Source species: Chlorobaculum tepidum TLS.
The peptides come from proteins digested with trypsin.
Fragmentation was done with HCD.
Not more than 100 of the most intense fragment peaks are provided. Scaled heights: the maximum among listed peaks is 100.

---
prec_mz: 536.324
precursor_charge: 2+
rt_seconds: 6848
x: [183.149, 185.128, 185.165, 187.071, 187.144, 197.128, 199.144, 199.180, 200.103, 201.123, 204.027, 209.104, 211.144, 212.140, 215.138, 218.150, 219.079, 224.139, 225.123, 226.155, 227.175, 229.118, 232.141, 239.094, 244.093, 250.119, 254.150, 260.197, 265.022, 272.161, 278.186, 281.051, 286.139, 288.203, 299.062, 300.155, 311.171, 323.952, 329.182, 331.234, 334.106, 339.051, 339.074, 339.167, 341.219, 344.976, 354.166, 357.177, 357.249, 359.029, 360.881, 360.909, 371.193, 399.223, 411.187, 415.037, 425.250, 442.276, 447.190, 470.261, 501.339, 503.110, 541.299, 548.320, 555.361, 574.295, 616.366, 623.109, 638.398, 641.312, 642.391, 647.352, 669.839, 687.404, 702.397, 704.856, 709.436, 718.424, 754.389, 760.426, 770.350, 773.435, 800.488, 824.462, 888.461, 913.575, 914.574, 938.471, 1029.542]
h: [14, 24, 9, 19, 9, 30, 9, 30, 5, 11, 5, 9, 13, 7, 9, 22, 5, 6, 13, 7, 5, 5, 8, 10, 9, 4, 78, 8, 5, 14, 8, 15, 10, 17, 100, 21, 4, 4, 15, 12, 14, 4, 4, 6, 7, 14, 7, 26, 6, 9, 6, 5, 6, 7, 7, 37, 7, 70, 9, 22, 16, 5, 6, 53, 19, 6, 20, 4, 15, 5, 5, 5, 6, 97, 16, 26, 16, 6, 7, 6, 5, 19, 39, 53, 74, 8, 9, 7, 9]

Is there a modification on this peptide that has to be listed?
No, there is none to report.

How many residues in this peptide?
11 residues long.

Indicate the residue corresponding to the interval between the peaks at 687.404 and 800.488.
The residue matching the gap of 113.084 is leucine or isoleucine (L/I), residue mass 113.084.

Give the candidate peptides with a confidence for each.
1. GTLIADGLIAK: confident

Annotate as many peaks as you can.
y(2)-NH3 at 201.123, y(2) at 218.150, internal-ADG at 244.093, b(3)-H2O at 254.150, b(3) at 272.161, internal-DGL at 286.139, y(3) at 331.234, internal-IADG at 357.177, internal-DGLI at 399.223, y(5) at 501.339, y(6) at 616.366, y(7) at 687.404, y(8) at 800.488, y(9) at 913.575, y(9) isotope at 914.574
Probable co-eluting peptide: AIDAM[Oxidation]IPIGR, charge 2, m/z 536.79; its peaks: b(2) at 185.128, y(2) at 232.141, b(3) at 300.155, b(4) at 371.193, y(4) at 442.276, y(5) at 555.361, y(6) at 702.397, y(7) at 773.435, y(8) at 888.461